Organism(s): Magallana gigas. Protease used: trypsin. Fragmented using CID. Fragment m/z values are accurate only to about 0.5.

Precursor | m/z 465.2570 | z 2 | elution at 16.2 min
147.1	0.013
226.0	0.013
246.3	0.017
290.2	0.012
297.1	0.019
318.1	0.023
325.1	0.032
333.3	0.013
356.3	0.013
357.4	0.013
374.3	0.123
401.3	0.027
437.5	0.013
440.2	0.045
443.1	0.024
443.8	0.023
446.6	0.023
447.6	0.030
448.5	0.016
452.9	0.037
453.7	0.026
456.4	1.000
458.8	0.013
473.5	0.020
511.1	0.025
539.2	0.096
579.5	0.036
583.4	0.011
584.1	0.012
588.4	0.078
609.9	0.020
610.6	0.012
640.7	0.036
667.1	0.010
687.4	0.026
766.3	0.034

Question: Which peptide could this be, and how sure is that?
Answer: QNVDVQVK
Posterior probability: 99%

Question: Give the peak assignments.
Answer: {"b3-NH3": 325.1, "y3": 374.3, "y7^2": 401.3, "b4-NH3": 440.2, "precursor-H2O^2": 456.4, "y4": 473.5, "b5-NH3": 539.2, "y5": 588.4, "y6": 687.4, "b7-NH3": 766.3}

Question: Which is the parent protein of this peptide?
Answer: Filamin-C (CGI_10003521, K1PW06), residues 1256 to 1263 (shared; other genes: 1).

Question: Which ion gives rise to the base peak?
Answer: m/z 456.4, ion precursor-H2O^2, the whole peptide after loss of water.

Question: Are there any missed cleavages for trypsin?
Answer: No site was missed.

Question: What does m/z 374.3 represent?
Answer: For m/z 374.3, the assignment is y3: the last 3 residues (QVK), charge 1+.